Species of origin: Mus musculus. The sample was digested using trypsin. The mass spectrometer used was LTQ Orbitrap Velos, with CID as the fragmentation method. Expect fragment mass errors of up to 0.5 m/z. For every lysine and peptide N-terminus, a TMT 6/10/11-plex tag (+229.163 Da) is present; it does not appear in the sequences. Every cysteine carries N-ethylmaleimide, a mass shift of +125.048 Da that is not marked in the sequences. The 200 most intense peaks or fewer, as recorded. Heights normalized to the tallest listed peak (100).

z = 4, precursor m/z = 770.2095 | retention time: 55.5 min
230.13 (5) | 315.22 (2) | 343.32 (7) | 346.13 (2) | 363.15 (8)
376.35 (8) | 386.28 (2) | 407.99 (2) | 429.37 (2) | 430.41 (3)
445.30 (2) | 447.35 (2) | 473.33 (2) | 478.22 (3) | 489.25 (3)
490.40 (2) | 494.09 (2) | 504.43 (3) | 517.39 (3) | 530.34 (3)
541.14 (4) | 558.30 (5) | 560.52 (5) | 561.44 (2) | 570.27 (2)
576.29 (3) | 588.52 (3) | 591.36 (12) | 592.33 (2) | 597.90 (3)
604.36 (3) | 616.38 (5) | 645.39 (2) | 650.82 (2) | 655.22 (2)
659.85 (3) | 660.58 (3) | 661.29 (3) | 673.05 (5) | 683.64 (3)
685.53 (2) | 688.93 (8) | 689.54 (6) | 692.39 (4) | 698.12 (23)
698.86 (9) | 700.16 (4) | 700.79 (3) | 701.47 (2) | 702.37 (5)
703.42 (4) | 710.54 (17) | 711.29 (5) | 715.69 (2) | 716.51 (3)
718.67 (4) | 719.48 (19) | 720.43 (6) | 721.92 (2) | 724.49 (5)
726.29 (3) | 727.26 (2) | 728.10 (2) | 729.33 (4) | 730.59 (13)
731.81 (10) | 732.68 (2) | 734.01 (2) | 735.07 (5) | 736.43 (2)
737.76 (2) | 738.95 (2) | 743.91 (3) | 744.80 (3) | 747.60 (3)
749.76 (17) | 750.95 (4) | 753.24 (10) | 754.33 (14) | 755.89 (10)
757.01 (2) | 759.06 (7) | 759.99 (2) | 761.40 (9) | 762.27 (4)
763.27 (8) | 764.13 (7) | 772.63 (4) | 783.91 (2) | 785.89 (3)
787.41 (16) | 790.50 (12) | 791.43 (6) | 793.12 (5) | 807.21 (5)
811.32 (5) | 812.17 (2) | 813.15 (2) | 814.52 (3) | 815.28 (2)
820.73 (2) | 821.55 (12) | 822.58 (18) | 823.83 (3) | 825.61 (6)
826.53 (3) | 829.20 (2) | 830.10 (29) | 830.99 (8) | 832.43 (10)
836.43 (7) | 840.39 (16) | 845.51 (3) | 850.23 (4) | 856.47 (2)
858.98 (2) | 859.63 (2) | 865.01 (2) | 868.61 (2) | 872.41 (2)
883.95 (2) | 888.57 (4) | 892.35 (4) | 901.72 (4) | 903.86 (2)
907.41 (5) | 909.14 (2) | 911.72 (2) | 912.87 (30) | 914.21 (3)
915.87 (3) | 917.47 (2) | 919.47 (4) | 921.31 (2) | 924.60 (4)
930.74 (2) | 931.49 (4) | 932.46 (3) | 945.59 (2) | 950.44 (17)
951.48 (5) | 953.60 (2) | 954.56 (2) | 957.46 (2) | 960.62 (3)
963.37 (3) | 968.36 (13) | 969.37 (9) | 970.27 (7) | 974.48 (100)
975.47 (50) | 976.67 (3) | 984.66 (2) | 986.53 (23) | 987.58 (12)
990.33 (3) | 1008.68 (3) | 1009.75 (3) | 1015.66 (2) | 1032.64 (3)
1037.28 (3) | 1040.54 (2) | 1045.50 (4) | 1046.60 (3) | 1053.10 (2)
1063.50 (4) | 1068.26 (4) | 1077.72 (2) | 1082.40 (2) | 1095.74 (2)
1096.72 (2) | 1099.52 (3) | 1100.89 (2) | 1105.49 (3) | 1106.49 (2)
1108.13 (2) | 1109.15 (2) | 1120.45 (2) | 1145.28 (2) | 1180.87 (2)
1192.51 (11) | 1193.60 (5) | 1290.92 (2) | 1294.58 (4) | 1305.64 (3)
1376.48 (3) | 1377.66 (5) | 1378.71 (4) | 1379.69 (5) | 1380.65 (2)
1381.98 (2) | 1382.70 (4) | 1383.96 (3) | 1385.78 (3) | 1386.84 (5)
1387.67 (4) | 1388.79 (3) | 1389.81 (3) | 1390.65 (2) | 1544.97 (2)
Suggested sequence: ISSVSEVMKDSKLPVAQSQK
Conf.: almost certain, 99%
Next best: none in contention
Chemical formula: C124[13C]16H241N29[15N]4O40S | Intensity explained: 26% | Bonds covered: 13 of 19 | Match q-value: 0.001 | Protein: MICOS complex subunit Mic60 (Immt, Q8CAQ8) | Protein positions: 111-130 | Precursor neutral mass: 3076.809 Da
Fragment annotation:
376.35 y1
504.43 y2
591.36 y3
719.48 y4
790.50 y5
986.53 y7
830.10 y11 2+
749.76 y14 3+
912.87 y19 3+
343.32 b1
517.39 b3
616.38 b4
832.43 b6
931.49 b7
710.54 b9 2+
698.12 b13 3+
730.59 b14 3+
787.41 b16 3+
315.22 a1
592.33 y3 iso1
720.43 y4 iso1
791.43 y5 iso1
932.46 b7 iso1
987.58 y7 iso1